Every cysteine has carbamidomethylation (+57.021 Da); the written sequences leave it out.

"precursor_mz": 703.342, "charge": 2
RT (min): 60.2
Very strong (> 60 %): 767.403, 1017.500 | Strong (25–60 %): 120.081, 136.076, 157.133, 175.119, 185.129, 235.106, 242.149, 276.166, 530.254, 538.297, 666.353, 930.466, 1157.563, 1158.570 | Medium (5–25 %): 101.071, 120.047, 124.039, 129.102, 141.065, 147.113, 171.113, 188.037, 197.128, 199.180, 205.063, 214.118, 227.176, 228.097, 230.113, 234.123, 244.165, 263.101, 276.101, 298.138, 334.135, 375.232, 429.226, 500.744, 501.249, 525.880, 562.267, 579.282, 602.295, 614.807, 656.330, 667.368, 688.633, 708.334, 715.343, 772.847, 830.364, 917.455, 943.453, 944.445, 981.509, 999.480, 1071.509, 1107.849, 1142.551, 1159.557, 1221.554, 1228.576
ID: LAGM(+15.99)SYTQYVTR
P(correct): 99%
Modified residues: oxidation on M4; Share of listed intensity explained: 56%; Bond coverage: 10 of 11; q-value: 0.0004
Peak labels: 767.403 y6, 1017.500 y8, 157.133 a2, 136.076 imm. Y, 930.466 y7, 175.119 y1, 538.297 y4, 185.129 b2, 242.149 b3, 276.166 y2, 1158.570 y10-CH4SO 13C, 666.353 y5, 1157.563 y10-CH4SO, 999.480 y8-H2O, 1221.554 y10, 375.232 y3, 205.063 int GM(+15.99), 230.113 int TQ, 101.071 imm. Q, 500.744 y8-NH3++, 276.101 int AGM(+15.99)

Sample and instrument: Metaproteomics of free-living bacterioplankton (0.2–3 µm) during a North Sea spring phytoplankton bloom, sampled at 7 am and 9 pm on three consecutive days to resolve semi-diurnal changes, plus single morning samples six days before and four days after to capture longer-term changes. Each filter was analysed in replicate by gel fractionation LC-MS/MS. The sample: organism: bacterioplankton community (unclassified bacteria); material: seawater, 0.2-3 µm filter fraction (free-living bacteria); setting: coastal North Sea, 1 m depth, spring phytoplankton bloom; time: sampling day 7; time of day: 9 pm (late); fraction: gel slice 19. The sample was digested using trypsin. The fragmentation method was HCD, and the measurements were made on Q Exactive.